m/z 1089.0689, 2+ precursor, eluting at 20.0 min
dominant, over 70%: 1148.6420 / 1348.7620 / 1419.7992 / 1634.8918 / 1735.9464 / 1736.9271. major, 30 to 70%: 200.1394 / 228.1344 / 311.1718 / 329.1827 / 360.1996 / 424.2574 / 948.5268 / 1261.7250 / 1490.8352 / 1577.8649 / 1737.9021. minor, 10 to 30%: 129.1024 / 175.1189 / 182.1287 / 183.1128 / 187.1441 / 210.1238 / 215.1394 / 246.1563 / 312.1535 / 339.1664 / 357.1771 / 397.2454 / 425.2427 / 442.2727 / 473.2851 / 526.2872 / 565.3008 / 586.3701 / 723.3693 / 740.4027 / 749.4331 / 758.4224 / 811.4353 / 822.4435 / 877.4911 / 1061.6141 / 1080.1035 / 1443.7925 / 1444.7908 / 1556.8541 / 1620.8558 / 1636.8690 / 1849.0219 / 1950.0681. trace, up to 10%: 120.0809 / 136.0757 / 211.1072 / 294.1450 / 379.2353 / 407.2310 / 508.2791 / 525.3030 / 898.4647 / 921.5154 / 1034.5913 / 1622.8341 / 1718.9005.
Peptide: EINLSPDSTSVIVSGLM(+15.99)VATK, fairly confident
PTMs: oxidation on M17; Molecular formula: C93H161N23O34S; Error: -3.0 ppm; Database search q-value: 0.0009; Residues the ladder does not order: E1-N3, L4-S5, P6-V11, S14-L16, M17-K21
Explained peaks: 129.1024 -> y1-H2O, 215.1394 -> a2, 329.1827 -> a3, 339.1664 -> b3-H2O, 357.1771 -> b3, 565.3008 -> y5, 822.4435 -> y8, 921.5154 -> y9, 1034.5913 -> y10, 1556.8541 -> y16-CH4SO, 1620.8558 -> y16
Likely also present: QVTITGSAASISLAQYLINAR/2 at m/z 1089.11, with 175.1189 -> y1, 228.1344 -> b2, 246.1563 -> y2, 360.1996 -> y3, 473.2851 -> y4, 586.3701 -> y5, 749.4331 -> y6, 877.4911 -> y7, 948.5268 -> y8, 1061.6141 -> y9, 1148.6420 -> y10, 1261.7250 -> y11, 1348.7620 -> y12, 1419.7992 -> y13, 1490.8352 -> y14, 1577.8649 -> y15, 1634.8918 -> y16, 1735.9464 -> y17, 1849.0219 -> y18, 1950.0681 -> y19

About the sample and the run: Protein digestion was performed with trypsin. Method used for fragmentation: HCD.